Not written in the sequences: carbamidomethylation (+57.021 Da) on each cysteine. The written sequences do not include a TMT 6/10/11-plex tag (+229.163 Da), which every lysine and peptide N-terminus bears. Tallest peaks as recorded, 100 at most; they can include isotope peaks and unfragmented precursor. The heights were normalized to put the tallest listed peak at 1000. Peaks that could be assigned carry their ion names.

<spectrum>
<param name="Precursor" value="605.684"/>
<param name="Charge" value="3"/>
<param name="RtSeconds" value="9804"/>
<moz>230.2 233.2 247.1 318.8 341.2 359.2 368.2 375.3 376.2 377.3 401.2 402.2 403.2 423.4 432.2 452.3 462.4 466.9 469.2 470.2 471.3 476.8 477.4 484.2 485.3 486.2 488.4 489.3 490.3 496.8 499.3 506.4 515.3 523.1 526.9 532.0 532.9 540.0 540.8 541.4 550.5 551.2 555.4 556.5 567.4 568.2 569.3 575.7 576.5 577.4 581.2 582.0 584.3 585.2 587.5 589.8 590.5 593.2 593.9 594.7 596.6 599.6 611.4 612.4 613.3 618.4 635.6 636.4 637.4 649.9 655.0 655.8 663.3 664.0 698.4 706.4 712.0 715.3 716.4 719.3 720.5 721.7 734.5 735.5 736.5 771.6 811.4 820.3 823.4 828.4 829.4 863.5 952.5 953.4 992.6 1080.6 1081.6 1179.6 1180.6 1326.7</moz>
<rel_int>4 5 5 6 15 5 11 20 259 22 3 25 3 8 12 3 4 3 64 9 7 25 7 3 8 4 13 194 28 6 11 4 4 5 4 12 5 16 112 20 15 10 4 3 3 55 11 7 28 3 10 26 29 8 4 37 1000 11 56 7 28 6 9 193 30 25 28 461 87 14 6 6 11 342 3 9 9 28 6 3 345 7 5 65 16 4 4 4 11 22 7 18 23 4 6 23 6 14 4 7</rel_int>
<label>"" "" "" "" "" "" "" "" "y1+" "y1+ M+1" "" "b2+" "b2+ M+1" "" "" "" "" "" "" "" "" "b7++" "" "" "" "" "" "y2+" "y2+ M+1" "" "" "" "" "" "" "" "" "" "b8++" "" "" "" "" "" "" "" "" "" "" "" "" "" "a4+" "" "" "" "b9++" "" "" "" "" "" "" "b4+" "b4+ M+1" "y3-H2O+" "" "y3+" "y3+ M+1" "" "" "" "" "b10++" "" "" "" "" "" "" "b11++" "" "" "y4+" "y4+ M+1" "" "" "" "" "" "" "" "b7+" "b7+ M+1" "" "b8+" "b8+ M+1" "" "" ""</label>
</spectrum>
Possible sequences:
1. GDPIPNEQVFIK - 99%
Elemental formula: C78[13C]8H137N17[15N]2O23
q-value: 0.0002
Measured neutral mass: 1814.030 Da

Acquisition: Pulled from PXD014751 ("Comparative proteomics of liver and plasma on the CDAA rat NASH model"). Organism: Rattus norvegicus. Conditions of this sample: strain: Han Wistar (RjHan:WI); time: 12 weeks on diet; diet: CDAA and CSAA animals mixed in one TMT plex. Digestion enzyme: trypsin. Recorded with CID fragmentation (instrument: Orbitrap Fusion Lumos). Fragment masses are of low resolution, good to about 0.5 m/z.